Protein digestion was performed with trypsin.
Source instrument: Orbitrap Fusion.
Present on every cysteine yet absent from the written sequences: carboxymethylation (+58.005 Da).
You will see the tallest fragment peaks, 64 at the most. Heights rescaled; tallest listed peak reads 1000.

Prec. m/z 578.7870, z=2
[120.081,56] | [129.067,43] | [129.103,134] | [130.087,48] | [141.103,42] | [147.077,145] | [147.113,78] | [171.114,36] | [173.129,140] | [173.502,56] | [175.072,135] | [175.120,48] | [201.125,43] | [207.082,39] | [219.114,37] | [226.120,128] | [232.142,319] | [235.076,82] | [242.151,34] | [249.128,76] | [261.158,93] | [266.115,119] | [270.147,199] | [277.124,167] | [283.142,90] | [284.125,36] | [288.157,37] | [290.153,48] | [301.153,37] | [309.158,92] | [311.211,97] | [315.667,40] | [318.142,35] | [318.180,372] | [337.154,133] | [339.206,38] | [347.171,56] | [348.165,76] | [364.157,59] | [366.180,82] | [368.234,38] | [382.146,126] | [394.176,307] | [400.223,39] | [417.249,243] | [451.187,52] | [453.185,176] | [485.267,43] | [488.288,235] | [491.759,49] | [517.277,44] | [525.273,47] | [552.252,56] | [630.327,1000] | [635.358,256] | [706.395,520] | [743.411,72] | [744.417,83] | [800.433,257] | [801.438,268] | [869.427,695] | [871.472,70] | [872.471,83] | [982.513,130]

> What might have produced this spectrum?
SSIM[Dioxidation]AFAVGNK - 90%

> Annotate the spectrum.
869.427: y8, 706.395: y7, 318.180: y3, 635.358: y6, 417.249: y4, 488.288: y5, 270.147: b3-H2O, 453.185: M[Dioxidation]AFA internal, 277.124: IM[Dioxidation] internal, 147.077: a2, 173.129: SI-CO internal, 175.072: b2, 129.103: y1-H2O, 982.513: y9, 382.146: M[Dioxidation]AF internal, 261.158: y2, 235.076: M[Dioxidation]A internal, 147.113: y1, 348.165: IM[Dioxidation]A internal, 249.128: IM[Dioxidation]-CO internal, 364.157: SIM[Dioxidation] internal, 120.081: immonium F, 451.187: b4, 491.759: y9(2+), 290.153: AFA internal, 130.087: y1-NH3, 201.125: SI internal, 400.223: y4-NH3, 207.082: M[Dioxidation]A-CO internal, 288.157: b3, 301.153: y3-NH3, 219.114: AF internal, 171.114: AV internal

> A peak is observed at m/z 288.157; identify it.
mz=288.157; ion=b3; description=the first 3 residues (SSI), charge 1+

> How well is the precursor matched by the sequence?
Referenced to the computed m/z of 578.7870, the error is 0.0 ppm.

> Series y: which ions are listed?
y1, y2, y3, y4, y5, y6, y7, y8 and y9.